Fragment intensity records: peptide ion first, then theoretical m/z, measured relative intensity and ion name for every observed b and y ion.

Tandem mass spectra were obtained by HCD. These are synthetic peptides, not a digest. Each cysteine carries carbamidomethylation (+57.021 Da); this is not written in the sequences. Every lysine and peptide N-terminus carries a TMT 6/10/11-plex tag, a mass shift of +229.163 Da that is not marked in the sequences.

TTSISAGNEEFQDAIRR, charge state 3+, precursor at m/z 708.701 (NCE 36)
m/z:1366.669, relInt:3, ion:b11
m/z:1219.600, relInt:15, ion:b10
m/z:1090.558, relInt:14, ion:b9
m/z:1034.538, relInt:3, ion:y8
m/z:975.492, relInt:34, ion:b16^2
m/z:961.515, relInt:24, ion:b8
m/z:905.495, relInt:8, ion:y7
m/z:897.442, relInt:26, ion:y16^2
m/z:847.472, relInt:31, ion:b7
m/z:846.919, relInt:12, ion:y15^2
m/z:803.403, relInt:8, ion:y14^2
m/z:790.451, relInt:17, ion:b6
m/z:758.427, relInt:3, ion:y6
m/z:746.861, relInt:15, ion:y13^2
m/z:719.414, relInt:41, ion:b5
m/z:667.826, relInt:9, ion:y11^2
m/z:639.315, relInt:3, ion:y10^2
m/z:632.382, relInt:39, ion:b4
m/z:630.368, relInt:6, ion:y5
m/z:582.294, relInt:7, ion:y9^2
m/z:519.298, relInt:31, ion:b3
m/z:517.773, relInt:24, ion:y8^2
m/z:515.341, relInt:18, ion:y4
m/z:453.251, relInt:34, ion:y7^2
m/z:432.266, relInt:10, ion:b2
m/z:379.717, relInt:3, ion:y6^2
m/z:331.218, relInt:13, ion:b1
m/z:258.174, relInt:100, ion:y4^2
m/z:175.119, relInt:51, ion:y1

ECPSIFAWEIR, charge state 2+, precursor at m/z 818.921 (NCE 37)
m/z:1462.724, relInt:11, ion:b10
m/z:1349.640, relInt:23, ion:b9
m/z:1278.630, relInt:44, ion:y10
m/z:1220.597, relInt:17, ion:b8
m/z:1118.599, relInt:63, ion:y9
m/z:1034.518, relInt:63, ion:b7
m/z:1021.547, relInt:10, ion:y8
m/z:963.481, relInt:45, ion:b6
m/z:934.515, relInt:9, ion:y7
m/z:821.430, relInt:21, ion:y6
m/z:816.412, relInt:59, ion:b5
m/z:703.328, relInt:32, ion:b4
m/z:674.362, relInt:15, ion:y5
m/z:616.296, relInt:3, ion:b3
m/z:603.325, relInt:9, ion:y4
m/z:519.243, relInt:57, ion:b2
m/z:417.246, relInt:10, ion:y3
m/z:359.213, relInt:66, ion:b1
m/z:288.203, relInt:100, ion:y2
m/z:175.119, relInt:68, ion:y1

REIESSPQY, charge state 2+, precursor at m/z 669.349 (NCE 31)
m/z:1156.616, relInt:8, ion:b8
m/z:1028.557, relInt:1, ion:b7
m/z:931.505, relInt:41, ion:b6
m/z:844.473, relInt:7, ion:b5
m/z:757.441, relInt:10, ion:b4
m/z:628.398, relInt:3, ion:b3
m/z:578.812, relInt:100, ion:b8^2
m/z:514.782, relInt:14, ion:b7^2
m/z:494.225, relInt:3, ion:y4
m/z:466.256, relInt:20, ion:b6^2
m/z:422.740, relInt:4, ion:b5^2
m/z:407.193, relInt:36, ion:y3
m/z:386.271, relInt:3, ion:b1
m/z:379.224, relInt:8, ion:b4^2
m/z:310.140, relInt:4, ion:y2
m/z:182.081, relInt:4, ion:y1

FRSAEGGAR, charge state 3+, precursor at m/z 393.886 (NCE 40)
m/z:647.311, relInt:29, ion:y7
m/z:560.279, relInt:17, ion:y6
m/z:489.242, relInt:31, ion:y5
m/z:467.751, relInt:23, ion:b7^2
m/z:439.240, relInt:12, ion:b6^2
m/z:410.729, relInt:10, ion:b5^2
m/z:402.210, relInt:5, ion:y8^2
m/z:377.239, relInt:33, ion:b1
m/z:360.199, relInt:100, ion:y4
m/z:303.178, relInt:13, ion:y3
m/z:267.173, relInt:31, ion:b2^2
m/z:246.156, relInt:12, ion:y2
m/z:175.119, relInt:98, ion:y1

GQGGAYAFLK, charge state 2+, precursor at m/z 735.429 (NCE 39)
m/z:1183.667, relInt:5, ion:y9
m/z:1094.583, relInt:21, ion:b9
m/z:1055.609, relInt:17, ion:y8
m/z:998.587, relInt:5, ion:y7
m/z:981.499, relInt:44, ion:b8
m/z:941.566, relInt:6, ion:y6
m/z:870.529, relInt:20, ion:y5
m/z:834.431, relInt:74, ion:b7
m/z:763.394, relInt:62, ion:b6
m/z:707.465, relInt:31, ion:y4
m/z:636.428, relInt:40, ion:y3
m/z:600.330, relInt:55, ion:b5
m/z:529.293, relInt:27, ion:b4
m/z:489.360, relInt:43, ion:y2
m/z:472.272, relInt:16, ion:b3
m/z:415.250, relInt:44, ion:b2
m/z:376.276, relInt:100, ion:y1
m/z:287.192, relInt:39, ion:b1

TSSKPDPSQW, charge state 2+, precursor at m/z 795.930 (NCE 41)
m/z:1074.620, relInt:4, ion:b6
m/z:862.540, relInt:4, ion:b4
m/z:729.320, relInt:2, ion:y6
m/z:693.885, relInt:1, ion:b9^2
m/z:629.856, relInt:3, ion:b8^2
m/z:537.813, relInt:100, ion:b6^2
m/z:517.241, relInt:6, ion:y4
m/z:505.282, relInt:12, ion:b3
m/z:480.300, relInt:1, ion:b5^2
m/z:418.250, relInt:9, ion:b2
m/z:333.156, relInt:2, ion:y2
m/z:331.218, relInt:15, ion:b1
m/z:205.097, relInt:2, ion:y1

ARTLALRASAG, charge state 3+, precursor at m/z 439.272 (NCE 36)
m/z:859.500, relInt:26, ion:y9
m/z:758.452, relInt:29, ion:y8
m/z:742.477, relInt:2, ion:b5
m/z:645.368, relInt:100, ion:y7
m/z:585.369, relInt:5, ion:b9^2
m/z:574.331, relInt:49, ion:y6
m/z:508.304, relInt:3, ion:y10^2
m/z:461.247, relInt:14, ion:y5
m/z:428.284, relInt:29, ion:b6^2
m/z:371.742, relInt:29, ion:b5^2
m/z:336.224, relInt:6, ion:b4^2
m/z:301.207, relInt:12, ion:b1
m/z:279.682, relInt:13, ion:b3^2
m/z:234.108, relInt:6, ion:y3
m/z:229.158, relInt:56, ion:b2^2
m/z:147.076, relInt:38, ion:y2

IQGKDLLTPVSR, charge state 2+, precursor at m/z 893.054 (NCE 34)
m/z:1610.988, relInt:4, ion:b11
m/z:1442.853, relInt:10, ion:y11
m/z:1314.794, relInt:10, ion:y10
m/z:1226.787, relInt:15, ion:b7
m/z:1113.703, relInt:9, ion:b6
m/z:1000.619, relInt:68, ion:b5
m/z:885.592, relInt:6, ion:b4
m/z:805.998, relInt:14, ion:b11^2
m/z:785.488, relInt:100, ion:y7
m/z:762.482, relInt:18, ion:b10^2
m/z:721.930, relInt:23, ion:y11^2
m/z:712.948, relInt:4, ion:b9^2
m/z:672.404, relInt:10, ion:y6
m/z:664.421, relInt:29, ion:b8^2
m/z:657.901, relInt:12, ion:y10^2
m/z:613.897, relInt:24, ion:b7^2
m/z:559.320, relInt:14, ion:y5
m/z:557.355, relInt:15, ion:b6^2
m/z:528.334, relInt:3, ion:b3
m/z:471.313, relInt:21, ion:b2
m/z:458.272, relInt:60, ion:y4
m/z:343.254, relInt:43, ion:b1
m/z:262.151, relInt:8, ion:y2
m/z:175.119, relInt:43, ion:y1